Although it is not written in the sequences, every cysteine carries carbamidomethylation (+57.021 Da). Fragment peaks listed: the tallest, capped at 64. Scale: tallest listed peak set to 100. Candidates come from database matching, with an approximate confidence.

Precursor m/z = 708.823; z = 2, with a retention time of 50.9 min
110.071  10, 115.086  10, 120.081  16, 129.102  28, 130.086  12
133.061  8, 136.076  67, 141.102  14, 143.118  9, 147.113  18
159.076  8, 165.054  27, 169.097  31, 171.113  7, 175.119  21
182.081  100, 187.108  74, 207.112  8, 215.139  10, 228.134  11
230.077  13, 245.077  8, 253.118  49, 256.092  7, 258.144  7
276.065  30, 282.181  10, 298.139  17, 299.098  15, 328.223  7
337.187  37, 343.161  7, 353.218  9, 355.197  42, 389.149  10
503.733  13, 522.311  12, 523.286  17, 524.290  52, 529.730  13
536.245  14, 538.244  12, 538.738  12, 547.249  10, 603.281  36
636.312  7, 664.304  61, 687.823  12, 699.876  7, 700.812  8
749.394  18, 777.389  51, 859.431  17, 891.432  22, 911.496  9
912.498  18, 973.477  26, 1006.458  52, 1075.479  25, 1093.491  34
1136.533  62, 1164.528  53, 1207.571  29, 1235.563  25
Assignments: y1 182.08, y2 253.12, b4 536.25, b5 664.30, b6 777.39, b7 891.43, b8 1006.46, b8²⁺ 503.73, b9 1093.49, b9²⁺ 547.25, b10 1164.53, b11 1235.56, b9-H2O 1075.48, b9-H2O²⁺ 538.24, b9-NH3²⁺ 538.74, a5 636.31, a6 749.39, a10 1136.53, a11 1207.57, int. SA 159.08, int. LN 228.13, int. ND 230.08, int. LND 343.16, Y immonium 136.08
Candidates:
1. SREYQLNDSAAY 99%
Intensity explained: 51%
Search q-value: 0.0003
Measured neutral mass: 1415.631 Da
Order not fixed by the main ion series: S1-Y4

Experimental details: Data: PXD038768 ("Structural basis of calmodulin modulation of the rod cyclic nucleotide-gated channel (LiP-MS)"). The sample was obtained from Bos taurus. The sample: material: rod outer segment membranes. Proteolytic enzyme: trypsin. Acquisition details: instrument Orbitrap Exploris 480, fragmentation HCD.